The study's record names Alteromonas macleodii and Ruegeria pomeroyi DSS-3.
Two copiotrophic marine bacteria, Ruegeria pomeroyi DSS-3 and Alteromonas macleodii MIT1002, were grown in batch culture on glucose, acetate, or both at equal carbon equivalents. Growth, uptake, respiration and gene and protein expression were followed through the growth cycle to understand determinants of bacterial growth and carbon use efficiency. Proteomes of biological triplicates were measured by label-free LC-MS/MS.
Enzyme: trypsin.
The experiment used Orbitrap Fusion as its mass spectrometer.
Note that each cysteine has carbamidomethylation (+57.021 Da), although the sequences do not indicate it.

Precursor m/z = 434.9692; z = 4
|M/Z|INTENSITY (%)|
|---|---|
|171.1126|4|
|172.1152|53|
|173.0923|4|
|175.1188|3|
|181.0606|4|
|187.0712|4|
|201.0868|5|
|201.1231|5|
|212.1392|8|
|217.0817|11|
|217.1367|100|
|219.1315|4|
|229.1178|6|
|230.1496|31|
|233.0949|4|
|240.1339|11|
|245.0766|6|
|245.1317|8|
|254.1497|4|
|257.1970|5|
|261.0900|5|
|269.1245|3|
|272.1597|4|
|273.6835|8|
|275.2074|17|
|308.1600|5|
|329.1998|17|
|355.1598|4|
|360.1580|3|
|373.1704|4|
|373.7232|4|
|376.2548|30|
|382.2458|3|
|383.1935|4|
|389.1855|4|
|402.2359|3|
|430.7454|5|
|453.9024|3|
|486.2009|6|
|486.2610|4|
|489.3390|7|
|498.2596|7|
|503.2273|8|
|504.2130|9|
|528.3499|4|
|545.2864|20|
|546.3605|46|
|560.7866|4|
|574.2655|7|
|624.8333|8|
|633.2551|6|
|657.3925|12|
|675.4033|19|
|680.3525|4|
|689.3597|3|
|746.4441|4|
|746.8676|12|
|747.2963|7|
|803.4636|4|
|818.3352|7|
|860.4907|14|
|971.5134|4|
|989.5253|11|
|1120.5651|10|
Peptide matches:
- MIDEKMEGGAEGLTKK, probability 99%
Formula: C72H125N19O26S2
Calculated mass: 1735.8485 Da
Bond coverage: 13 of 15
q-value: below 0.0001
Protein match: Small ribosomal subunit protein uS2 (rpsB, Q5LRZ4)
Protein's organism: Ruegeria pomeroyi
Observed mass: 1735.848 Da
Order not shown by the fragments: M1-I2
Fragment annotation:
217.1367  a(2)
546.3605  y(5)
230.1496  internal-TK
376.2548  y(3)
675.4033  y(6)
329.1998  y(6)-H2O++
275.2074  y(2)
860.4907  y(9)
657.3925  y(6)-H2O
746.8676  y(14)++
217.0817  internal-DE-CO
989.5253  y(10)
1120.5651  y(11)
504.2130  internal-DEKM
624.8333  y(12)++
245.1317  b(2)
212.1392  internal-TK-H2O
273.6835  y(5)++
489.3390  y(4)
245.0766  internal-DE
229.1178  internal-ID
201.0868  internal-AE
201.1231  internal-ID-CO
257.1970  y(2)-H2O
261.0900  internal-ME
430.7454  y(9)++
746.4441  y(7)
389.1855  internal-EKM
803.4636  y(8)
373.1704  internal-DEK
373.7232  y(7)++
233.0949  internal-ME-CO
173.0923  internal-AE-CO
254.1497  internal-GLT-H2O
355.1598  internal-DEK-H2O
272.1597  internal-GLT
486.2610  y(10)-H2O++
528.3499  y(5)-H2O
560.7866  y(11)++
680.3525  y(13)-H2O++
971.5134  y(10)-H2O
187.0712  internal-EG
171.1126  internal-GL
689.3597  y(13)++
402.2359  y(8)++
360.1580  b(3)